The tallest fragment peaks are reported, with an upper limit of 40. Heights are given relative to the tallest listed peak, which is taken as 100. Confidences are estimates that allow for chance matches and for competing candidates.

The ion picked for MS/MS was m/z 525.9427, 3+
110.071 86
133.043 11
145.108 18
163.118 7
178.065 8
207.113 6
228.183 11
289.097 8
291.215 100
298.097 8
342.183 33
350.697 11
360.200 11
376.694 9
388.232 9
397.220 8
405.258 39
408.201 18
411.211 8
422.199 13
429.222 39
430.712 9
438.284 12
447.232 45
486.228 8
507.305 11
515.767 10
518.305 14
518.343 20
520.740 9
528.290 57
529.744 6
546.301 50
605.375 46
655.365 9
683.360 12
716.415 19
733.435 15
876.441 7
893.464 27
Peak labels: 110.071 = imm(H), 133.043 = imm(C(cam)), 145.108 = intact tag, 289.097 = int. C[+57.0215]Q, 291.215 = y1, 298.097 = int. HC[+57.0215], 342.183 = b6^2, 360.200 = b3, 388.232 = y2-NH3, 405.258 = y2, 422.199 = b7^2, 429.222 = b4-H2O, 447.232 = b4, 486.228 = b8^2, 515.767 = y7^2, 518.305 = a5, 518.343 = y3, 520.740 = b9-H2O^2, 528.290 = b5-H2O, 529.744 = b9^2, 546.301 = b5, 605.375 = y4, 655.365 = a6, 683.360 = b6, 733.435 = y5, 876.441 = y6-NH3, 893.464 = y6
ID: [+144.1021]-GASSVHC[+57.0215]QSLNK[+144.1021], almost certain, 99%
PTMs: an iTRAQ 4-plex tag on the N-terminus, carbamidomethylation on C7 and an iTRAQ 4-plex tag on K12
Calculated monoisotopic mass: 1574.8079 Da
Mass error: -1.0 ppm
Cleavages seen: 9 of 11
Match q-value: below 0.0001
Species: Mus musculus
Observed mass: 1574.806 Da
Residues whose order the peaks leave open: G1-S3

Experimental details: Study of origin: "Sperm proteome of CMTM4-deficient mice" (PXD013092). The origin of the sample is Mus musculus. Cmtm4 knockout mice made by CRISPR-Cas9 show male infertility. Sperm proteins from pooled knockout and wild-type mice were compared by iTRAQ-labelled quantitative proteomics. Sample conditions: material: sperm; itraq mix: Cmtm4 knockout and wild type. Proteolysis: trypsin. The instrument in this experiment was Q Exactive.